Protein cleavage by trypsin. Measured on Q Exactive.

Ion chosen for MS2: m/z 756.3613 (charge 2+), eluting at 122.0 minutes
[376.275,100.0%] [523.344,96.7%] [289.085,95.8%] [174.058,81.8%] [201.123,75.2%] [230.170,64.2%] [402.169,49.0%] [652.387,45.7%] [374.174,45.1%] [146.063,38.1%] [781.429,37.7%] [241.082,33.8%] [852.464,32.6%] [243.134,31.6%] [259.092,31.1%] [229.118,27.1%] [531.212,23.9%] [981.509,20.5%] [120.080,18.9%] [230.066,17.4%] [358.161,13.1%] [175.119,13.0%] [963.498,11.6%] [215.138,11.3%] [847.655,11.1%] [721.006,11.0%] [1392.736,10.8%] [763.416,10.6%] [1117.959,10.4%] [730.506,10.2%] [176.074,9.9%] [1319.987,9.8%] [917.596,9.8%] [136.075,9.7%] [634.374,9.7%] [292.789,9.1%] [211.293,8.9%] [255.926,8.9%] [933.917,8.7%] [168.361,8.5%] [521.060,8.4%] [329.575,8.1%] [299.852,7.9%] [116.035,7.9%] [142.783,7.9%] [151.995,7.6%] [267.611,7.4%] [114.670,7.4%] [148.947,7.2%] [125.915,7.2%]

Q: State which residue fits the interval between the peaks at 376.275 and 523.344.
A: Taking the difference yields 147.069, in agreement with phenylalanine (F), residue mass 147.068.

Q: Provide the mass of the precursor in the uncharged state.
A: The expression (m/z − 1.00728) × 2 evaluates to 1510.708 Da.

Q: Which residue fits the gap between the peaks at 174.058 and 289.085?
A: Observed difference: 115.027. Matching residue: aspartate (D). Residue mass: 115.027.

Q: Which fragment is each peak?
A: 376.28 is y1, 523.34 is y2, 652.39 is y3, 781.43 is y4, 852.46 is y5, 981.51 is y6, 174.06 is b1, 289.09 is b2, 402.17 is b3, 531.21 is b4, 634.37 is y3-H2O, 763.42 is y4-H2O, 963.50 is y6-H2O, 146.06 is a1, 374.17 is a3, 201.12 is int DL-CO, 215.14 is int LE-CO, 229.12 is int DL, 241.08 is int EE-H2O, 243.13 is int LE, 259.09 is int EE, 358.16 is int DLE, 120.08 is Imm-F, 230.17 is tag ion

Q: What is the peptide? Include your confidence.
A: (ac)-MDLEEAEEFK(tmt)
Certainty: 99%

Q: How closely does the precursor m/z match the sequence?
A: Against the calculated m/z of 756.3605, the error is +1.1 ppm.

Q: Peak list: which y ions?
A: y1, y2, y3, y4, y5 and y6.

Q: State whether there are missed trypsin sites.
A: Missed cleavages: none.

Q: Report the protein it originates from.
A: TATA box-binding protein-associated factor RNA polymerase I subunit B (TAF1B, Q53T94), residues 1 to 10.